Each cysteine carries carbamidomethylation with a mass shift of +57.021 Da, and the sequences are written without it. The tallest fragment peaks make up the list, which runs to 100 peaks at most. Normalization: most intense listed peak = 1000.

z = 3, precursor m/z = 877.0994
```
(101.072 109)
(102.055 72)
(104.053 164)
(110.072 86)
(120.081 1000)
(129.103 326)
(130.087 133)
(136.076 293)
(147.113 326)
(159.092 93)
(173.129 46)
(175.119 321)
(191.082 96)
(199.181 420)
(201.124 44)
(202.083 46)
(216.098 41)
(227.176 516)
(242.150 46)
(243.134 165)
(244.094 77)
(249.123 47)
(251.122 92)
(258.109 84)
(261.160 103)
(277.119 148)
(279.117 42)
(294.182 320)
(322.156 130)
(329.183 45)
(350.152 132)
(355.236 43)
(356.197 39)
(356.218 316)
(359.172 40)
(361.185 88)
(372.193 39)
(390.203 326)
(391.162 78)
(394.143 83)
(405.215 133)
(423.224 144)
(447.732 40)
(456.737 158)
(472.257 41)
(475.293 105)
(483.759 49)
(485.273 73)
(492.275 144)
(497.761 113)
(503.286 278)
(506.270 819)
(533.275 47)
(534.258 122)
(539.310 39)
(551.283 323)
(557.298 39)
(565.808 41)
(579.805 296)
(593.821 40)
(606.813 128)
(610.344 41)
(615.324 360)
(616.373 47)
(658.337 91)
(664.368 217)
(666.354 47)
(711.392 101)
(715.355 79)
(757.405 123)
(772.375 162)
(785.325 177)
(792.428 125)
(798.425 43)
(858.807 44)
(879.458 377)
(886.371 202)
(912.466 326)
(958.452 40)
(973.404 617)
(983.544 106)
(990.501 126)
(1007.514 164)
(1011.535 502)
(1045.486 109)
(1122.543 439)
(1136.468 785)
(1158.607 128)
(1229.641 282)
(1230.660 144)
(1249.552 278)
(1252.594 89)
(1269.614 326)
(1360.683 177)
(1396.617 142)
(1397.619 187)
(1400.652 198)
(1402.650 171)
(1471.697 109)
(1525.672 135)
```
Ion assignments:
101.072	immonium Q
102.055	immonium E
104.053	immonium M
120.081	immonium F
129.103	y1-H2O
130.087	y1-NH3
147.113	y1
202.083	SN internal
216.098	QS internal
242.150	QI internal
244.094	DQ internal
249.123	EF-CO internal
251.122	MF-CO internal
258.109	QE internal
277.119	EF internal
279.117	MF internal
294.182	y2
329.183	SQI internal
350.152	FAM internal
356.197	b6^2
361.185	NVF internal
391.162	FDQ internal
394.143	MFD internal
405.215	y3-H2O
423.224	y3
447.732	b8-H2O^2
456.737	b8^2
497.761	b9-NH3^2
506.270	b9^2
533.275	y4-H2O
534.258	y4-NH3
539.310	b4
551.283	y4
579.805	b10^2
606.813	b11-NH3^2
610.344	b5
615.324	b11^2
664.368	y5
711.392	b6
792.428	y6
798.425	b7
879.458	y7
912.466	b8
983.544	a9
1007.514	y8
1011.535	b9
1122.543	y9
1158.607	b10
1229.641	b11
1252.594	y10-NH3
1269.614	y10
1360.683	b12
1400.652	y11
1471.697	y12
Top hit: RPQR[Deamidated]ATSNVFAMFDQSQIQEFK - fairly high, 95%; R[Deamidated]PQRATSNVFAMFDQSQIQEFK - very low, 5%
The peaks do not settle the modification site.
Mods: citrullination on R4
Mass error: +0.3 ppm
Backbone bonds with an ion: 18 of 21
Observed mass: 2628.276 Da
Residues the ladder does not order: R1-R4
Apparently also in the isolation window: ILEFLYSTSYNMDR, charge 2, m/z 876.42; its peaks: y1 175.119, b2 227.176, b3 356.218, b4 503.286, b5 616.373, y6 785.325, y7 886.371, y8 973.404, y9 1136.468, y10 1249.552, y11 1396.617, y12 1525.672

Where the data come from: The sample analysed here came from Homo sapiens. Conditions of this sample: material: kidney tissue; method: LC-MS/MS, Q Exactive HF. Protein digestion was performed with trypsin. The fragments were produced by HCD.